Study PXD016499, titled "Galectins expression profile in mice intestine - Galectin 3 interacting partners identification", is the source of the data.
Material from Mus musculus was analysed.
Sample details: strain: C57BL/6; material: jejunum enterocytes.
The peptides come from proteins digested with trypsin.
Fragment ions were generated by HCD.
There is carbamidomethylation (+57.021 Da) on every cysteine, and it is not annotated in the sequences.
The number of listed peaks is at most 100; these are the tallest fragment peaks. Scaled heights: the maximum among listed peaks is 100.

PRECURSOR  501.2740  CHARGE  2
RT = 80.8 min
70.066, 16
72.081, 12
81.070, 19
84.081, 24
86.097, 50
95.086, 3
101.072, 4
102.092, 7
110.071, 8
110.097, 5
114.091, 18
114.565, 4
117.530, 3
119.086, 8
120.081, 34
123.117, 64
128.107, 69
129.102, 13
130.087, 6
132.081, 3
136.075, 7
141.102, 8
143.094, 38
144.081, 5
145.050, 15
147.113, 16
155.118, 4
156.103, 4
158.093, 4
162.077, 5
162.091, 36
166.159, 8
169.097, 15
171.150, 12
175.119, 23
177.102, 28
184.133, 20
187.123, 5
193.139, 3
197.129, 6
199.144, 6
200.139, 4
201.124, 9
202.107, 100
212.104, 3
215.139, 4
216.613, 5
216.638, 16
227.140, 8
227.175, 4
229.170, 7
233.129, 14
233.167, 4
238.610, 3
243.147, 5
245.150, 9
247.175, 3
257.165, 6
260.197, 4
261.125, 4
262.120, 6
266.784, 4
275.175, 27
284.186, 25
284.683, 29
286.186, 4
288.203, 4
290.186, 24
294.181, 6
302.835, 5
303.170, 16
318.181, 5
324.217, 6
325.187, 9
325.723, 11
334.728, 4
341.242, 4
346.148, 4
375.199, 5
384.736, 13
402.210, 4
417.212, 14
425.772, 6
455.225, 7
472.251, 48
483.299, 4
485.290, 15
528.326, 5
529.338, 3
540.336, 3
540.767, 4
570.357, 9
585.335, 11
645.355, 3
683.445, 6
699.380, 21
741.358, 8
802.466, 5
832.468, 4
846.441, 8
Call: [+42.0106]-LFNIPAER (very likely)
Formula: C46H72N12O13; Monoisotopic mass: 1000.5342 Da; Share of listed intensity explained: 29%; Bonds covered: 6 of 7; Protein match: Ubiquitin carboxyl-terminal hydrolase 4 (Usp4, P35123); Residues the ladder does not order: A6-E7
Labelled peaks: 70.066 (immonium P), 86.097 (immonium L/I), 120.081 (immonium F), 128.107 (a1), 156.103 (b1), 158.093 (y1-NH3), 175.119 (y1), 275.175 (a2), 303.170 (b2), 325.187 (int. NIP), 375.199 (y3), 417.212 (b3), 455.225 (y4-NH3), 472.251 (y4), 585.335 (y5), 699.380 (y6), 846.441 (y7)